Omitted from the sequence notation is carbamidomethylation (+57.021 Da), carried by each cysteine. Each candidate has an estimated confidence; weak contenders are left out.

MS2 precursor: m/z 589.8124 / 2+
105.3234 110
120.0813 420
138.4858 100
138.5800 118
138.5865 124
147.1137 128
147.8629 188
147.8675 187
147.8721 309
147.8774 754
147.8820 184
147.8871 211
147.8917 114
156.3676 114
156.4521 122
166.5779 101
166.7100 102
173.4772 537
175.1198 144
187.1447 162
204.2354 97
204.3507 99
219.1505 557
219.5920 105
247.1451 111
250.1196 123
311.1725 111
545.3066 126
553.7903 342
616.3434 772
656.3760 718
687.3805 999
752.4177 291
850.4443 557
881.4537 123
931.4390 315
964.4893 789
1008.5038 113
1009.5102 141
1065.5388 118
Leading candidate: LTNYAAQLER
Assignment confidence: very strong, 99%
Other possibilities: n/a
Chemical formula: C51H83N15O17 | Monoisotopic mass: 1177.6091 Da | Mass error: +0.9 ppm | Backbone bonds with an ion: 7 of 9 | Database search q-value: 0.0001 | Taxon: Nitratidesulfovibrio vulgaris | Precursor neutral mass: 1177.610 Da | Stretches of unproven order: Q7-E9
Assignments:
175.1198	y1
187.1447	a2
311.1725	b3-H2O
545.3066	y4
616.3434	y5
687.3805	y6
850.4443	y7
964.4893	y8
1065.5388	y9

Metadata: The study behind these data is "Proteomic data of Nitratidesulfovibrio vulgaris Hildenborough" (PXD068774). Sample species: Nitratidesulfovibrio vulgaris str. Hildenborough. Experimental condition: strain: Hildenborough DSM 644; material: whole cell pellet; treatment: no sulfamethoxazole; dose: 0 µM; medium: hydrogen, acetate, sulfate; time: day 31, late stationary phase; extract: tryptic digest of crude extract. For digestion, trypsin was used. Spectra were acquired by HCD fragmentation; the instrument was Orbitrap Fusion.